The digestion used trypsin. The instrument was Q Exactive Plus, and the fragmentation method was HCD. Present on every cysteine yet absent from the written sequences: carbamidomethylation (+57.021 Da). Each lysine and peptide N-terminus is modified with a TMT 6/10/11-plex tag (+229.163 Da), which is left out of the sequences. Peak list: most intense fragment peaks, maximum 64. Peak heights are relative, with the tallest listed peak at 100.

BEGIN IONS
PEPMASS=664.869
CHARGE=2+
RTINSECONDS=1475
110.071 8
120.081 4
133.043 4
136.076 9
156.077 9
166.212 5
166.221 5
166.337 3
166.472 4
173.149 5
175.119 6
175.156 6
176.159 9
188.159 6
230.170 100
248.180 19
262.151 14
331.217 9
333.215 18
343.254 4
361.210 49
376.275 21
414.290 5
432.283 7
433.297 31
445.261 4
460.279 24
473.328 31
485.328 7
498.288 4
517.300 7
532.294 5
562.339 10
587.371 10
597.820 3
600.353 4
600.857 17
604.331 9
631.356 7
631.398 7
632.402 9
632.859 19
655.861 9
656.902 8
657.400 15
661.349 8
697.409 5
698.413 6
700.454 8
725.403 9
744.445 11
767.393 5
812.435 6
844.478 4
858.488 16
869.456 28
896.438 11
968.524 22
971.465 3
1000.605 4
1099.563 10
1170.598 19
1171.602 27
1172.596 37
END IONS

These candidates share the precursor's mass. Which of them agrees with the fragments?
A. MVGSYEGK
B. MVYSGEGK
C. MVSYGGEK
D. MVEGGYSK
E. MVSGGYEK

Answer: A
Counting the matched b and y ions gives 13 for A, 9 for B, 7 for C, 5 for D and 8 for E.

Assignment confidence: 0.99
Matched peaks: y1 +K 376.275, y2 +G 433.297, y3 +E 562.339, y4 +Y 725.403, y5 +S 812.435, y6 +G 869.456, y7 +V 968.524, b1 +M 361.210, b2 +V 460.279, b3 +G 517.300, b4 +S 604.331, b5 +Y 767.393, b6 +E 896.438, a1 333.215, a2 432.283, prec-H2O^2 655.861, imm(Y) 136.076, tag ion 230.170